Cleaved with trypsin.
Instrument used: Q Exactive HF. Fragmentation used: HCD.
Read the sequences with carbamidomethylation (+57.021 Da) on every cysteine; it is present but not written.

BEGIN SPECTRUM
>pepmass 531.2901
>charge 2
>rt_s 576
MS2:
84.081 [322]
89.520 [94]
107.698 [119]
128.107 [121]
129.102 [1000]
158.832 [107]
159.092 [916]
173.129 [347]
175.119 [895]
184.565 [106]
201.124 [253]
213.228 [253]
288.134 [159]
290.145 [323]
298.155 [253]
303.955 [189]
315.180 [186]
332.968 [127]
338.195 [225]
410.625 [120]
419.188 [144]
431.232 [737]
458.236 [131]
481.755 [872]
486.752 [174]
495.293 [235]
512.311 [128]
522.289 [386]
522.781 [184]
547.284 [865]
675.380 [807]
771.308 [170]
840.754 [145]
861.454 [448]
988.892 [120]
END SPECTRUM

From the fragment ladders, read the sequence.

Precursor neutral mass is 1060.566 Da (m/z 531.2901, charge state 2+).

Reading the y ions from the C-terminus, with water plus a proton (19.018) as the start:
y1 175.119: +156.101 = R
y2 290.145: +115.026 = D
y3 419.188: +129.043 = E
y4 547.284: +128.096 = K
y5 675.380: +128.096 = K
y6 861.454: +186.074 = W
MH+ exceeds the last y ion by 200.12, corresponding to a gap (could be L/I + S, or T + V, in either order)

Result: (200.12 Da)WKKEDR, incomplete where a mass is shown.

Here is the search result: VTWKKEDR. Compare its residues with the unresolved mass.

VT accounts for the 200.12 gap (calc. 200.116).
The peptide's calculated mass is 1060.567 Da.

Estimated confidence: 99%
Fragment matches: 159.092 (W immonium), 175.119 (y1), 481.755 (y7^2), 547.284 (y4), 675.380 (y5), 431.232 (y6^2), 861.454 (y6), 522.289 (parent-18^2), 173.129 (a2), 290.145 (y2), 84.081 (K-17 immonium), 201.124 (b2), 338.195 (y5^2), 315.180 (int WK), 522.781 (parent-17^2), 288.134 (int TW), 419.188 (y3)